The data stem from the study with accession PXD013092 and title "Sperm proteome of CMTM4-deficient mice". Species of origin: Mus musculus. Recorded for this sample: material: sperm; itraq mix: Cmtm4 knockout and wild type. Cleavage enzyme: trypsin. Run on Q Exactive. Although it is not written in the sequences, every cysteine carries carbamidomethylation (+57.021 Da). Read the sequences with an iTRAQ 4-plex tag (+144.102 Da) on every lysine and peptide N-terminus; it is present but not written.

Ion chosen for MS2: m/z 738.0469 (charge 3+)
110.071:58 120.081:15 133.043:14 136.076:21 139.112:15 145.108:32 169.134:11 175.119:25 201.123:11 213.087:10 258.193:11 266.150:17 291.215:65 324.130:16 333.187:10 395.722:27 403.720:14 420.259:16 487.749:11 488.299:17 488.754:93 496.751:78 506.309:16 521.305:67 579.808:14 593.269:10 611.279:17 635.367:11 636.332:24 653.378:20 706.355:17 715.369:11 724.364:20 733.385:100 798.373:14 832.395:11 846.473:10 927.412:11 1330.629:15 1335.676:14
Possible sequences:
1. LFTFH[+15.9949]ADICTLPDTEK (0.70)
Measured neutral mass: 2211.119 Da
Peak identities: 291.22 y1 +K, 420.26 y2 +E, 521.31 y3 +T, 636.33 y4 +D, 733.39 y5 +P, 846.47 y6 +L, 258.19 b1 +L, 506.31 b3 +FT, 653.38 b4 +F, 403.72 b5^2+ +H[+15.9949], 496.75 b7^2+ +AD, 715.37 y5-H2O, 488.30 b3-H2O, 635.37 b4-H2O, 487.75 b7-H2O^2+, 213.09 internal PD, 110.07 imm(H), 120.08 imm(F), 133.04 imm(C(cam)), 145.11 intact tag